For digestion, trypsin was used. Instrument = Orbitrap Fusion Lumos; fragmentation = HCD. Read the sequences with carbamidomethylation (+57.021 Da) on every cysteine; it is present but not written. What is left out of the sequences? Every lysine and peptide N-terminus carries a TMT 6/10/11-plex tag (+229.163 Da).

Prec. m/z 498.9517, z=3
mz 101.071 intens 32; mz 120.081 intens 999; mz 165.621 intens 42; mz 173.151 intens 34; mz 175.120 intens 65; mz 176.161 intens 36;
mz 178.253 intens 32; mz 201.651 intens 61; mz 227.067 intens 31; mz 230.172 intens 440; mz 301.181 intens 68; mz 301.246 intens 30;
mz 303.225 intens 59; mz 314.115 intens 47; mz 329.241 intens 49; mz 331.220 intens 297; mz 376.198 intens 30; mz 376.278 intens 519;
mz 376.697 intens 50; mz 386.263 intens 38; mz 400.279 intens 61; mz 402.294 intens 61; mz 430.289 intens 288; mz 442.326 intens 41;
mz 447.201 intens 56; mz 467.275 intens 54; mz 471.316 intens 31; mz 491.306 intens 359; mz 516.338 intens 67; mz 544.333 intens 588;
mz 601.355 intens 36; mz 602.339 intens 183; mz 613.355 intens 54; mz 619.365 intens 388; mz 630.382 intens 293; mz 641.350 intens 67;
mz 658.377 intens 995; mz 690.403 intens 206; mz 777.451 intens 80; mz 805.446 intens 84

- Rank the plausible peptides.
  TVNNFAQDK
Probability correct: 99%

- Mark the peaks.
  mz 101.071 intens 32 imm(Q); mz 120.081 intens 999 imm(F); mz 165.621 intens 42 unassigned; mz 173.151 intens 34 unassigned; mz 175.120 intens 65 unassigned; mz 176.161 intens 36 unassigned;
mz 178.253 intens 32 unassigned; mz 201.651 intens 61 unassigned; mz 227.067 intens 31 unassigned; mz 230.172 intens 440 intact tag; mz 301.181 intens 68 y3-18^2; mz 301.246 intens 30 unassigned;
mz 303.225 intens 59 a1; mz 314.115 intens 47 unassigned; mz 329.241 intens 49 unassigned; mz 331.220 intens 297 b1; mz 376.198 intens 30 unassigned; mz 376.278 intens 519 y1;
mz 376.697 intens 50 unassigned; mz 386.263 intens 38 unassigned; mz 400.279 intens 61 unassigned; mz 402.294 intens 61 a2; mz 430.289 intens 288 b2; mz 442.326 intens 41 unassigned;
mz 447.201 intens 56 int. NNFA; mz 467.275 intens 54 unassigned; mz 471.316 intens 31 unassigned; mz 491.306 intens 359 y2; mz 516.338 intens 67 a3; mz 544.333 intens 588 b3;
mz 601.355 intens 36 y3-18; mz 602.339 intens 183 y3-17; mz 613.355 intens 54 unassigned; mz 619.365 intens 388 y3; mz 630.382 intens 293 a4; mz 641.350 intens 67 b4-17;
mz 658.377 intens 995 b4; mz 690.403 intens 206 y4; mz 777.451 intens 80 a5; mz 805.446 intens 84 b5

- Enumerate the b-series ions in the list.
  b1, b2, b3, b4 and b5.

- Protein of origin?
  Peptidoglycan-binding LysM (Dhaf_2273, B8FSU3), residues 226 to 234.

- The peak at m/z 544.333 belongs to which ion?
  m/z 544.333 is b3: the first 3 residues (TVN), charge 1+.

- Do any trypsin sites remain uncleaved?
  No.